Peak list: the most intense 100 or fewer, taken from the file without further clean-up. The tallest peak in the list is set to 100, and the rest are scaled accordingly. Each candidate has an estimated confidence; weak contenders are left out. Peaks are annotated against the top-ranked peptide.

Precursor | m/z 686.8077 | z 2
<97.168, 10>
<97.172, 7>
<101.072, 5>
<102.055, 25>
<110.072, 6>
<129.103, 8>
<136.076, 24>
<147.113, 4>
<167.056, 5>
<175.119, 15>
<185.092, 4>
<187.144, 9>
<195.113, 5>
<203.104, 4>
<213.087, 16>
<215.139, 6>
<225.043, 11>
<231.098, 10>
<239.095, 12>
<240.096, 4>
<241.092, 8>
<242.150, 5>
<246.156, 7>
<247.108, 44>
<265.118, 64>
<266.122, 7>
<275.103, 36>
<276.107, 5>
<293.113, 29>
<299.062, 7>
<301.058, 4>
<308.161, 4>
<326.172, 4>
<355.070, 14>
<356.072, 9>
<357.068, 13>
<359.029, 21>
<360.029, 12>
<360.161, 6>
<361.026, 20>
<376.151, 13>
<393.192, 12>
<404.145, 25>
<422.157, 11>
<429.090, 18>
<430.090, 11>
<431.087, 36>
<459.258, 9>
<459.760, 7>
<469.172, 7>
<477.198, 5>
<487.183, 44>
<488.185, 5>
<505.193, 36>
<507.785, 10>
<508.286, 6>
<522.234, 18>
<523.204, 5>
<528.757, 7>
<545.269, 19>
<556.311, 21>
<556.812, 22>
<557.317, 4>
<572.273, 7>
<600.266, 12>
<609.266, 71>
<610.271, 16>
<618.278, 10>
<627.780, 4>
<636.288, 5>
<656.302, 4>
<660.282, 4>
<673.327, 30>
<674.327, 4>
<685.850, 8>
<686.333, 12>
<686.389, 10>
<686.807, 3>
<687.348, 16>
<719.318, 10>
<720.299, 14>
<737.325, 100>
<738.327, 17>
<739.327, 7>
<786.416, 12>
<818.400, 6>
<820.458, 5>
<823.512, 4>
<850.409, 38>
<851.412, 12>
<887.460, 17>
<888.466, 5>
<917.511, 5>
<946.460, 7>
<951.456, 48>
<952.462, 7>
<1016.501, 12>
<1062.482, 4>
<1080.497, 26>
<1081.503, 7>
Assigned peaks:
* 175.119 = y1
* 246.156 = y2
* 393.192 = y3
* 522.234 = y4
* 609.266 = y5
* 737.325 = y6
* 850.409 = y7
* 951.456 = y8
* 1080.497 = y9
* 293.113 = b2
* 422.157 = b3
* 523.204 = b4
* 636.288 = b5
* 545.269 = y5-CH4SO
* 673.327 = y6-CH4SO
* 719.318 = y6-H2O
* 720.299 = y6-NH3
* 360.161 = y6-H2O^2
* 786.416 = y7-CH4SO
* 887.460 = y8-CH4SO
* 1016.501 = y9-CH4SO
* 1062.482 = y9-H2O
* 275.103 = b2-H2O
* 404.145 = b3-H2O
* 505.193 = b4-H2O
* 618.278 = b5-H2O
* 102.055 = a1
* 265.118 = a2
* 686.807 = prec^2
* 187.144 = int. TL-CO
* 203.104 = int. ET-CO
* 213.087 = int. ET-H2O
* 215.139 = int. TL
* 231.098 = int. ET
* 242.150 = int. LQ
* 101.072 = imm. Q
* 136.076 = imm. Y
* 266.122 = a2 isotope
* 276.107 = b2-H2O isotope
* 610.271 = y5 isotope
* 674.327 = y6-CH4SO isotope
* 738.327 = y6 isotope
* 739.327 = y6 2nd isotope
* 851.412 = y7 isotope
* 888.466 = y8-CH4SO isotope
* 952.462 = y8 isotope
* 1081.503 = y9 isotope
Proposed sequence: EYETLQSEM[+15.9949]AR (prob. 0.99)
Mods: oxidation on M9
Monoisotopic mass: 1371.5976 Da
Share of listed intensity explained: 61%
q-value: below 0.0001
Protein: Kinesin heavy chain (Khc, P17210)
Organism: Drosophila melanogaster
Precursor neutral mass: 1371.601 Da
Residues the ladder does not order: E1-Y2

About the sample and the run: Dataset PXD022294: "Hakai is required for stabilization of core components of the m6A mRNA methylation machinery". The sample was taken from Drosophila melanogaster. Sample details: strain: S2R+; material: cells; genotype: control knockdown (lacZ dsRNA). Digest: trypsin. Precursors were fragmented using HCD; instrument: Q Exactive Plus.